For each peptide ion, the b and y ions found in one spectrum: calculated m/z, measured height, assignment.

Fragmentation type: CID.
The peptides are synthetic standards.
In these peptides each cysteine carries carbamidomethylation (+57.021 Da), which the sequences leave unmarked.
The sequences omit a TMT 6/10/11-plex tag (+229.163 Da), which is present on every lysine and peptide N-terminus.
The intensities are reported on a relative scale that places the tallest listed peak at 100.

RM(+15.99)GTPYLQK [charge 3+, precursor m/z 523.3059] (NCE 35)
  [376.276, 50] <y1>
  [476.250, 25] <b6++>
  [504.334, 100] <y2>
  [617.418, 50] <y3>

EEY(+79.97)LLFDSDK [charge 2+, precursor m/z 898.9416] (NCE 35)
  [359.213, 17] <b1>
  [376.276, 99] <y1>
  [420.719, 2] <y5++>
  [477.261, 1] <y6++>
  [488.255, 11] <b2>
  [491.303, 8] <y2>
  [533.803, 1] <y7++>
  [578.335, 81] <y3>
  [655.318, 3] <y8++>
  [693.362, 28] <y4>
  [731.285, 16] <b3>
  [840.430, 49] <y5>
  [844.369, 35] <b4>
  [953.514, 20] <y6>
  [957.453, 31] <b5>
  [1066.598, 9] <y7>
  [1104.522, 29] <b6>
  [1219.549, 100] <b7>
  [1306.581, 5] <b8>
  [1309.628, 13] <y8>
  [1421.608, 68] <b9>
  [1438.670, 7] <y9>

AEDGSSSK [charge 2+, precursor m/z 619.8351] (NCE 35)
  [301.207, 8] <b1>
  [376.276, 12] <y1>
  [430.250, 17] <b2>
  [463.308, 8] <y2>
  [469.735, 1] <y7++>
  [545.277, 98] <b3>
  [550.340, 8] <y3>
  [602.298, 24] <b4>
  [637.372, 4] <y4>
  [689.330, 4] <b5>
  [694.393, 100] <y5>
  [776.362, 2] <b6>
  [809.420, 17] <y6>
  [863.394, 8] <b7>
  [938.463, 10] <y7>

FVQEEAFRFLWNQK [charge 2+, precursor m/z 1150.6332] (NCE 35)
  [376.276, 25] <y1>
  [377.239, 32] <b1>
  [476.307, 32] <b2>
  [504.334, 33] <y2>
  [604.366, 35] <b3>
  [610.859, 3] <y7++>
  [618.377, 49] <y3>
  [684.393, 3] <y8++>
  [692.367, 3] <b9++>
  [719.911, 33] <y9++>
  [733.408, 55] <b4>
  [748.909, 7] <b10++>
  [784.433, 43] <y10++>
  [804.457, 86] <y4>
  [841.948, 8] <b11++>
  [848.954, 11] <y11++>
  [862.451, 78] <b5>
  [898.970, 35] <b12++>
  [912.983, 11] <y12++>
  [917.541, 40] <y5>
  [933.488, 43] <b6>
  [962.999, 50] <b13++>
  [1064.609, 100] <y6>
  [1080.556, 28] <b7>
  [1220.710, 36] <y7>
  [1236.657, 39] <b8>
  [1367.779, 26] <y8>
  [1383.726, 16] <b9>
  [1438.816, 59] <y9>
  [1496.810, 36] <b10>
  [1567.858, 36] <y10>
  [1682.889, 29] <b11>
  [1696.901, 15] <y11>
  [1796.932, 25] <b12>
  [1824.959, 15] <y12>
  [1924.028, 16] <y13>
  [1924.991, 38] <b13>

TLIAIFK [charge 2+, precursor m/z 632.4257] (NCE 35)
  [331.218, 19] <b1>
  [354.236, 6] <y4++>
  [376.276, 51] <y1>
  [444.302, 56] <b2>
  [467.320, 10] <y6++>
  [523.344, 73] <y2>
  [557.386, 100] <b3>
  [636.428, 7] <y3>
  [707.465, 63] <y4>
  [741.507, 35] <b5>
  [820.549, 45] <y5>
  [888.576, 25] <b6>
  [933.633, 21] <y6>

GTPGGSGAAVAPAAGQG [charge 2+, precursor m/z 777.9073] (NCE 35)
  [332.156, 2] <y4>
  [388.239, 4] <b2>
  [500.246, 60] <y6>
  [542.314, 1] <b4>
  [571.283, 78] <y7>
  [599.335, 2] <b5>
  [670.352, 7] <y8>
  [686.367, 6] <b6>
  [741.389, 12] <y9>
  [743.389, 5] <b7>
  [814.426, 7] <b8>
  [869.448, 2] <y11>
  [885.463, 7] <b9>
  [956.480, 2] <y12>
  [984.531, 100] <b10>
  [1055.568, 81] <b11>
  [1167.575, 4] <y15>
  [1223.658, 4] <b13>
  [1294.695, 4] <b14>
  [1351.717, 2] <b15>

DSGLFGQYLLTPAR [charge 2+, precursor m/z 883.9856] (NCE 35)
  [343.209, 32] <y3>
  [345.197, 52] <b1>
  [432.229, 24] <b2>
  [444.257, 30] <y4>
  [489.251, 50] <b3>
  [557.341, 27] <y5>
  [602.335, 84] <b4>
  [670.425, 28] <y6>
  [749.403, 68] <b5>
  [806.425, 29] <b6>
  [833.488, 37] <y7>
  [934.483, 76] <b7>
  [961.547, 15] <y8>
  [1018.568, 100] <y9>
  [1097.547, 60] <b8>
  [1165.636, 95] <y10>
  [1210.631, 70] <b9>
  [1278.720, 18] <y11>
  [1323.715, 62] <b10>
  [1335.742, 41] <y12>
  [1422.774, 81] <y13>
  [1424.762, 48] <b11>
  [1521.815, 1] <b12>
  [1592.852, 14] <b13>

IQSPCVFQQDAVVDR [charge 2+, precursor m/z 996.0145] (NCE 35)
  [343.254, 18] <b1>
  [389.214, 4] <y3>
  [471.313, 35] <b2>
  [488.283, 4] <y4>
  [558.345, 31] <b3>
  [559.320, 80] <y5>
  [674.347, 8] <y6>
  [717.346, 4] <y12++>
  [802.405, 6] <y7>
  [815.428, 12] <b5>
  [824.891, 2] <y14++>
  [914.497, 31] <b6>
  [930.464, 10] <y8>
  [1061.565, 16] <b7>
  [1077.532, 20] <y9>
  [1176.601, 8] <y10>
  [1189.624, 12] <b8>
  [1317.682, 6] <b9>
  [1336.631, 4] <y11>
  [1432.709, 51] <b10>
  [1433.684, 100] <y12>
  [1503.746, 6] <b11>
  [1520.716, 22] <y13>
  [1602.815, 6] <b12>
  [1648.775, 10] <y14>
  [1701.883, 2] <b13>
  [1816.910, 20] <b14>

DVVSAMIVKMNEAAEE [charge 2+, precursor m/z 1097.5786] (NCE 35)
  [345.197, 16] <b1>
  [444.266, 22] <b2>
  [543.334, 8] <b3>
  [630.366, 3] <b4>
  [701.403, 16] <b5>
  [766.951, 8] <b10++>
  [823.972, 14] <b11++>
  [832.444, 11] <b6>
  [875.949, 5] <y14++>
  [888.494, 16] <b12++>
  [924.012, 16] <b13++>
  [925.484, 3] <y15++>
  [945.528, 8] <b7>
  [959.531, 22] <b14++>
  [1024.052, 100] <b15++>
  [1044.596, 32] <b8>
  [1150.561, 8] <y8>
  [1249.630, 8] <y9>
  [1362.714, 3] <y10>
  [1401.854, 3] <b9>
  [1493.754, 3] <y11>
  [1564.791, 5] <y12>
  [1651.823, 5] <y13>
  [1750.892, 5] <y14>
  [1849.960, 5] <y15>

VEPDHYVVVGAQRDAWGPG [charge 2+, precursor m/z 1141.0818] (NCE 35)
  [329.239, 4] <b1>
  [416.193, 1] <y4>
  [458.281, 33] <b2>
  [487.230, 1] <y5>
  [555.334, 3] <b3>
  [602.257, 1] <y6>
  [634.348, 2] <b9++>
  [656.344, 1] <y13++>
  [670.361, 100] <b4>
  [698.377, 2] <b11++>
  [737.875, 2] <y14++>
  [758.358, 5] <y7>
  [762.406, 2] <b12++>
  [806.405, 2] <y15++>
  [807.420, 14] <b5>
  [840.457, 9] <b13++>
  [863.918, 2] <y16++>
  [886.417, 5] <y8>
  [897.970, 100] <b14++>
  [912.445, 9] <y17++>
  [933.489, 19] <b15++>
  [957.454, 7] <y9>
  [970.483, 18] <b6>
  [976.966, 5] <y18++>
  [1014.475, 34] <y10>
  [1026.529, 43] <b16++>
  [1055.039, 44] <b17++>
  [1069.552, 23] <b7>
  [1103.566, 10] <b18++>
  [1113.544, 27] <y11>
  [1168.620, 18] <b8>
  [1212.612, 29] <y12>
  [1267.688, 19] <b9>
  [1311.680, 20] <y13>
  [1324.710, 4] <b10>
  [1395.747, 3] <b11>
  [1474.744, 13] <y14>
  [1523.806, 3] <b12>
  [1611.803, 96] <y15>
  [1726.830, 2] <y16>
  [1794.934, 1] <b14>
  [1823.882, 32] <y17>
  [1952.925, 7] <y18>

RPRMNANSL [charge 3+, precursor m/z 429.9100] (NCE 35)
  [132.102, 3] <y1>
  [219.134, 6] <y2>
  [320.216, 2] <b3++>
  [386.271, 100] <b1>
  [403.203, 8] <y7++>
  [404.214, 3] <y4>
  [442.758, 3] <b5++>
  [478.276, 11] <b6++>
  [535.298, 48] <b7++>
  [578.814, 35] <b8++>

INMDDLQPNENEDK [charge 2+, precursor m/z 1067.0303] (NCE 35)
  [343.254, 4] <b1>
  [376.276, 28] <y1>
  [457.297, 6] <b2>
  [491.303, 8] <y2>
  [588.338, 6] <b3>
  [620.345, 4] <y3>
  [703.365, 55] <b4>
  [734.388, 16] <y4>
  [818.392, 100] <b5>
  [863.431, 8] <y5>
  [931.476, 34] <b6>
  [977.474, 4] <y6>
  [1059.534, 7] <b7>
  [1074.526, 42] <y7>
  [1156.587, 2] <b8>
  [1202.585, 5] <y8>
  [1270.630, 3] <b9>
  [1315.669, 49] <y9>
  [1399.672, 8] <b10>
  [1430.696, 33] <y10>
  [1513.715, 2] <b11>
  [1545.723, 5] <y11>
  [1642.758, 3] <b12>
  [1676.764, 3] <y12>
  [1757.785, 19] <b13>
  [1790.806, 5] <y13>

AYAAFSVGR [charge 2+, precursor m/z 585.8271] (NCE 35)
  [175.119, 13] <y1>
  [232.140, 5] <y2>
  [301.207, 53] <b1>
  [331.209, 5] <y3>
  [418.241, 11] <y4>
  [464.271, 46] <b2>
  [535.308, 50] <b3>
  [565.309, 38] <y5>
  [606.345, 88] <b4>
  [636.346, 35] <y6>
  [707.383, 55] <y7>
  [753.413, 59] <b5>
  [840.445, 67] <b6>
  [870.447, 100] <y8>
  [939.514, 20] <b7>
  [996.535, 39] <b8>